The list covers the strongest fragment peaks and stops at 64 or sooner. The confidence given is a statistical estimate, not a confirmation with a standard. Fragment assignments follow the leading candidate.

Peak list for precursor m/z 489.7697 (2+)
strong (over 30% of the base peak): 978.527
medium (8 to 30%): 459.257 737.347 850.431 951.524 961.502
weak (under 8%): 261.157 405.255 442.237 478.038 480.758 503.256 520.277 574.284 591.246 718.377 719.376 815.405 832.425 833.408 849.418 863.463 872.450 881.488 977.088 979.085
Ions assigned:
261.157,y2 +NK
459.257,y4 +PT
574.284,y5 +D
737.347,y6 +Y
850.431,y7 +I
520.277,b4
718.377,b6 +PT
832.425,b7 +N
833.408,y7-NH3
503.256,b4-NH3
480.758,p-H2O^2
978.527,p
Putative peptide: KIYDPTNK
Reliability: almost certain
Modifications: none
Molecular formula: C44H71N11O14
Monoisotopic mass: 977.5182 Da
Backbone bonds with an ion: 6 of 7
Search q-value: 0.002
Taxon: Homo sapiens
Neutral mass: 977.525 Da
Order not fixed by the main ion series: P5-T6

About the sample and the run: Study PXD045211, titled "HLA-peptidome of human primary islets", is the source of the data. Material from Homo sapiens was analysed. Sample conditions: material: pancreatic islets; clinical group: non-diabetic donor; treatment: none (untreated); extract: HLA class I-bound peptides (W6/32 immunoprecipitation). Protease: none. Note that the instrument was timsTOF SCP.